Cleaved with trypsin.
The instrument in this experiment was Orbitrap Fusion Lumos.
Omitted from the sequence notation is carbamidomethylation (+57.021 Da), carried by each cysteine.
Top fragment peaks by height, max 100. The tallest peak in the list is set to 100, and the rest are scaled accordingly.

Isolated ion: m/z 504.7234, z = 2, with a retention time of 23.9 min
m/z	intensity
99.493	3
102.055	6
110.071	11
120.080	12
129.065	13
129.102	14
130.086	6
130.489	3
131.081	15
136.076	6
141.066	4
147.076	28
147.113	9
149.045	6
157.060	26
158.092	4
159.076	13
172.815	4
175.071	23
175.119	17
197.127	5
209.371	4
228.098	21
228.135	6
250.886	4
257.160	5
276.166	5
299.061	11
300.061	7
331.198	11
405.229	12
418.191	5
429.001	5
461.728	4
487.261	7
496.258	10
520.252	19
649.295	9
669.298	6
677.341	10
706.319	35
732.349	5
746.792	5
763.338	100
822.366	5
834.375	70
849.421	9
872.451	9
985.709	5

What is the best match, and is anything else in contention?
- SSAGGEDMVR [confident]

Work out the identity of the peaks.
175.119: y1, 405.229: y3, 520.252: y4, 649.295: y5, 706.319: y6, 763.338: y7, 834.375: y8, 175.071: b2, 158.092: y1-NH3, 257.160: y2-NH3, 157.060: b2-H2O, 228.098: b3-H2O, 147.076: a2, 129.065: internal AG, 131.081: internal SA-CO, 141.066: internal SA-H2O, 159.076: internal SA, 102.055: immonium E

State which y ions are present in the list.
y1, y3, y4, y5, y6, y7 and y8.

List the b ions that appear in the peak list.
b2.

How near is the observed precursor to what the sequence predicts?
Error in ppm: -1.9 (calculated m/z 504.7244).